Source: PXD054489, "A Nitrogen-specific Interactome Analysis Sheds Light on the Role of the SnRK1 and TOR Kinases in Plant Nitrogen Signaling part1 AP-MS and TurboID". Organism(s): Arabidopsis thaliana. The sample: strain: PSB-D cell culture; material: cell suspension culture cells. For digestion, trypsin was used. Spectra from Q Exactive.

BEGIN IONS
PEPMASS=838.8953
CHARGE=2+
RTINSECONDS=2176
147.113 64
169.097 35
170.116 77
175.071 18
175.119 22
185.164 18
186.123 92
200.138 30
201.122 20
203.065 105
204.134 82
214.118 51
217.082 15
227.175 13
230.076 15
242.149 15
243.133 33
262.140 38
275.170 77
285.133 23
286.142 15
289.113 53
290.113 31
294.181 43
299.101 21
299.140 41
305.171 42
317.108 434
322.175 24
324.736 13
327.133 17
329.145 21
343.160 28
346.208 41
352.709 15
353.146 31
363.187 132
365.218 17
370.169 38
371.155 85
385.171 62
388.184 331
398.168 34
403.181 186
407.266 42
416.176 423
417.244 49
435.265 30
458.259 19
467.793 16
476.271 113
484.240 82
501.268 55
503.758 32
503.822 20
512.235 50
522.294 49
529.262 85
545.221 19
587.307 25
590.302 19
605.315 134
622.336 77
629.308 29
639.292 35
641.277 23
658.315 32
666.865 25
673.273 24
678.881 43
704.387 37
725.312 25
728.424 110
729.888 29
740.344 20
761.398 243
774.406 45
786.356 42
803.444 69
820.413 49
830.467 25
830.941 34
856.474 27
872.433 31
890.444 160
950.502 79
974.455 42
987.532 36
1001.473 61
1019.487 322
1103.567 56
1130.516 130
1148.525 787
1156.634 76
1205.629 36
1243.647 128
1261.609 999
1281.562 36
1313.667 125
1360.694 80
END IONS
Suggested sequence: SDNVIEEEGVELTDK
Probability correct: 0.99
Mods: none
Monoisotopic mass: 1675.7788 Da
Precursor error: -1.7 ppm
Explained intensity: 65%
Bond coverage: 13 of 14
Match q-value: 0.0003
Measured neutral mass: 1675.776 Da
Residues whose order the peaks leave open: S1-D2
Matched peaks:
mz,ion
147.113,y1
175.071,a2
186.123,int. NV-CO
203.065,b2
214.118,int. NV
217.082,int. TD
230.076,int. DN
243.133,int. IE
262.140,y2
286.142,int. EGV
289.113,a3
299.101,b3-H2O
317.108,b3
329.145,int. DNV
363.187,y3
388.184,a4
398.168,b4-H2O
416.176,b4
458.259,y4-H2O
476.271,y4
501.268,a5
512.235,b5-NH3
529.262,b5
587.307,y5-H2O
605.315,y5
641.277,b6-NH3
658.315,b6
704.387,y6
761.398,y7
872.433,y8-H2O
890.444,y8
1001.473,y9-H2O
1019.487,y9
1130.516,y10-H2O
1148.525,y10
1261.609,y11
1360.694,y12